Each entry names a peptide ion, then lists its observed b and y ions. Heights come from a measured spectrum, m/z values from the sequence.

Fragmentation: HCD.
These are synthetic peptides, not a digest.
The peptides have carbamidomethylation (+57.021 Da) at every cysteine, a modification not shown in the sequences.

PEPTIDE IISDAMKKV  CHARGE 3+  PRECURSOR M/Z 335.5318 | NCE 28
778.413|1.00 <y7>
389.710|0.68 <y7(2+)>
246.181|0.46 <y2>
576.354|0.43 <y5>
691.381|0.42 <y6>
314.207|0.37 <b3>
374.276|0.34 <y3>
118.086|0.26 <y1>
505.317|0.24 <y4>
446.252|0.24 <y8(2+)>
346.194|0.21 <y6(2+)>
288.681|0.20 <y5(2+)>
227.175|0.07 <b2>

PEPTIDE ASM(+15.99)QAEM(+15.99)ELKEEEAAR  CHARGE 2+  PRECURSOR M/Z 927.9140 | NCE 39
832.416|1.00 <y7>
704.321|0.84 <y6>
945.500|0.74 <y8>
575.278|0.67 <y5>
1074.543|0.56 <y9>
175.119|0.55 <y1>
317.193|0.53 <y3>
446.236|0.49 <y4>
434.170|0.19 <b4>
246.156|0.17 <y2>
306.112|0.15 <b3>
159.076|0.14 <b2>
505.208|0.10 <b5>
1350.621|0.08 <y11>
1221.578|0.07 <y10>
711.332|0.06 <y12(2+)>
611.293|0.06 <y10(2+)>
1421.658|0.06 <y12>
473.254|0.03 <y8(2+)>
675.814|0.02 <y11(2+)>

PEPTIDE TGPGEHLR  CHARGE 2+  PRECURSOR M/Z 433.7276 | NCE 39
611.326|1.00 <y5>
175.119|0.50 <y1>
354.693|0.39 <y6(2+)>
425.262|0.14 <y3>
288.203|0.12 <y2>
159.076|0.11 <b2>
708.379|0.11 <y6>
383.204|0.08 <y7(2+)>

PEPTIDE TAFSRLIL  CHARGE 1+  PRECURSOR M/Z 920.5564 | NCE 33
563.294|1.00 <b5>
789.462|0.62 <b7>
676.378|0.38 <b6>
320.160|0.21 <b3>
173.092|0.12 <b2>
407.193|0.11 <b4>
514.371|0.11 <y4>
819.509|0.10 <y7>
601.403|0.10 <y5>
748.472|0.05 <y6>

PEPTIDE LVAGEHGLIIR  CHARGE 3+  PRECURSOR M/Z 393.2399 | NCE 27
483.280|1.00 <y9(2+)>
354.729|0.39 <y6(2+)>
571.393|0.28 <y5>
532.814|0.20 <y10(2+)>
447.761|0.19 <y8(2+)>
213.160|0.09 <b2>
708.452|0.07 <y6>
175.119|0.07 <y1>
401.287|0.05 <y3>
514.371|0.04 <y4>
419.251|0.04 <y7(2+)>
288.203|0.03 <y2>
894.516|0.02 <y8>
837.494|0.01 <y7>
284.197|0.01 <b3>
965.553|0.01 <y9>
777.425|0.01 <b8>
664.341|0.01 <b7>
607.320|0.01 <b6>
890.509|0.01 <b9>